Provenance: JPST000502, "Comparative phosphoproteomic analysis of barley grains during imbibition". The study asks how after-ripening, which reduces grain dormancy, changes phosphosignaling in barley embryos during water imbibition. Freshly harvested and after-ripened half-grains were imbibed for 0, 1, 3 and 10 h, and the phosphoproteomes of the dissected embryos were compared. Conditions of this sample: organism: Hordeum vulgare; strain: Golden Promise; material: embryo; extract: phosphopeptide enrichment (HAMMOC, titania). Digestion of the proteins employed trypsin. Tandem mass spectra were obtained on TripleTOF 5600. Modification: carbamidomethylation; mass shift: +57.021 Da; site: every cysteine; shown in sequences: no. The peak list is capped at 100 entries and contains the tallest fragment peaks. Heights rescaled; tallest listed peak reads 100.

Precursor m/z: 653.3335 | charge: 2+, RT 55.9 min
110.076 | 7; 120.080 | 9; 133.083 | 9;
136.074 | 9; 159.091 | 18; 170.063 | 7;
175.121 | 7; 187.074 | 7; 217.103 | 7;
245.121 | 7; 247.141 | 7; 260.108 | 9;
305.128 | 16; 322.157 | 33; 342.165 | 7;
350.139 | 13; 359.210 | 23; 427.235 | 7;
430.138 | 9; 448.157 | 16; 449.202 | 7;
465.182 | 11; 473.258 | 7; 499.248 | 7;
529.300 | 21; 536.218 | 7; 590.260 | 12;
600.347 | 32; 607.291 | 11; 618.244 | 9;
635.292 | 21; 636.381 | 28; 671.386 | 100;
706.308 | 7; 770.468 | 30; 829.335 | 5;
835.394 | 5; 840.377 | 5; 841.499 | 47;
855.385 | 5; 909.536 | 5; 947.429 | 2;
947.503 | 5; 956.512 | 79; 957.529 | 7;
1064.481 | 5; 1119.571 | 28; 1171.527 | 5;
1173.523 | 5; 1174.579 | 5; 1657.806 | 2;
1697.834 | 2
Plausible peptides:
  WYDAVAAAVSPR | firm
PTMs: none | Mass error: +0.9 ppm | Share of listed intensity explained: 67% | Bonds covered: 9 of 11 | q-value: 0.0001 | Observed mass: 1304.652 Da | Order not fixed by the main ion series: A8-V9, S10-P11
Peaks accounted for:
* 175.121 = y1
* 359.210 = y3
* 529.300 = y5
* 600.347 = y6
* 671.386 = y7
* 770.468 = y8
* 841.499 = y9
* 956.512 = y10
* 1119.571 = y11
* 465.182 = b3
* 536.218 = b4
* 635.292 = b5
* 706.308 = b6
* 322.157 = a2
* 607.291 = a5
* 187.074 = int DA
* 350.139 = int YDA
* 136.074 = imm. Y
* 159.091 = imm. W